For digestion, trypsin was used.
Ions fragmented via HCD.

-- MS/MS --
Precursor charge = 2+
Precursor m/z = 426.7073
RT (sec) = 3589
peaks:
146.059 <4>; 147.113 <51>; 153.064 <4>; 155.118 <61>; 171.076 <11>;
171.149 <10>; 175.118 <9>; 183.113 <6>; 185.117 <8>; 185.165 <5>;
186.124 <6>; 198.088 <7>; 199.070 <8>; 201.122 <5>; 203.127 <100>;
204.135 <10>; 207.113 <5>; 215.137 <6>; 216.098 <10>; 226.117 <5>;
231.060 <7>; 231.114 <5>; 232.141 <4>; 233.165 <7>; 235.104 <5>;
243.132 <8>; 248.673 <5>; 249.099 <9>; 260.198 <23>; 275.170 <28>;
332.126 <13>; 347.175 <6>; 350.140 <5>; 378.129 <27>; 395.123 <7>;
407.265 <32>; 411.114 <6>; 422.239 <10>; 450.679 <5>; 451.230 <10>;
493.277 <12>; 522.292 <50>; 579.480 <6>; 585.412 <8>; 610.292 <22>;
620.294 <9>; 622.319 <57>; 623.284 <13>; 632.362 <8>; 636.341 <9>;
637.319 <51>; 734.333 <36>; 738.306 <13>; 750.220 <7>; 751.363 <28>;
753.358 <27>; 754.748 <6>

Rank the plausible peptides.
#1 NTDDFLK (98%)

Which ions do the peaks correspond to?
y1 +K 147.113; y2 +L 260.198; y3 +F 407.265; y4 +D 522.292; y5 +D 637.319; b2 +NT 216.098; y5-NH3 620.294; b2-H2O 198.088; b2-NH3 199.070; int DDF 378.129
Probable second peptide in the scan: VMEAFAGK/2 at m/z 426.72, with y2 204.135; b2 231.114; y3 275.170; y4 422.239; y5 493.277; y6 622.319; y7 753.358